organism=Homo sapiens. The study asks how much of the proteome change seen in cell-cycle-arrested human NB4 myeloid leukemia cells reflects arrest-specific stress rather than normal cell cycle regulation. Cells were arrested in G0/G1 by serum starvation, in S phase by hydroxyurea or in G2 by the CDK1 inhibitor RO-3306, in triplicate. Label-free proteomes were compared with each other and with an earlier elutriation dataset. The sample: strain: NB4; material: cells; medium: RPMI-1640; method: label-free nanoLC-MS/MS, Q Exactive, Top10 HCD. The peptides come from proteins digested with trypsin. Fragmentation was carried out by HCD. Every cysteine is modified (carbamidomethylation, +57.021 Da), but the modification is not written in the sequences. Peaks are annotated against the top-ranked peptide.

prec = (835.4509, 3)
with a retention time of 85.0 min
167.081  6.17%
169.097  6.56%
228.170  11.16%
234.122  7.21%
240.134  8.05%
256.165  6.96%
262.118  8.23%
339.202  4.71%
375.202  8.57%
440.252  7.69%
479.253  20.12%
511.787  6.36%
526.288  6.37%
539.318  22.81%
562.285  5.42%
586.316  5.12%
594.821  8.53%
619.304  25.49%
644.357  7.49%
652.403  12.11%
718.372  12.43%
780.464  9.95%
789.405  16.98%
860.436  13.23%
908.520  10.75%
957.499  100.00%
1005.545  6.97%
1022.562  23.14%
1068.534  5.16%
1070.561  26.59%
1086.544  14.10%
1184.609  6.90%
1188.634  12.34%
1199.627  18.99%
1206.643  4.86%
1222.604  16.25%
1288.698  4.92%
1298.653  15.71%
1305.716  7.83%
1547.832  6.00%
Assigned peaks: y6 (562.285); y7 (619.304); y8 (718.372); y9 (789.405); y11 (957.499); y11^2+ (479.253); y12 (1086.544); y13 (1199.627); b5 (440.252); b6 (539.318); b7 (652.403); b8 (780.464); b9 (908.520); b10 (1022.562); b12 (1206.643); b13 (1305.716); b15 (1547.832); y12-H2O (1068.534); b10-NH3 (1005.545); b12-H2O (1188.634); b13-NH3 (1288.698); internal PA (169.097); internal PAA (240.134); internal PAAV (339.202); internal PSVLE (526.288)
Sequence: PTLGAVLQQNPSVLEPAAVGGEAASK
Reliability: near certain
Modifications: none
Formula: C109H182N30O37
Intensity explained: 71%
Cleavages seen: 14 of 25
Protein's organism: Homo sapiens
Order not fixed by the main ion series: P1-A5, P11-S12, P16-A17, G21-K26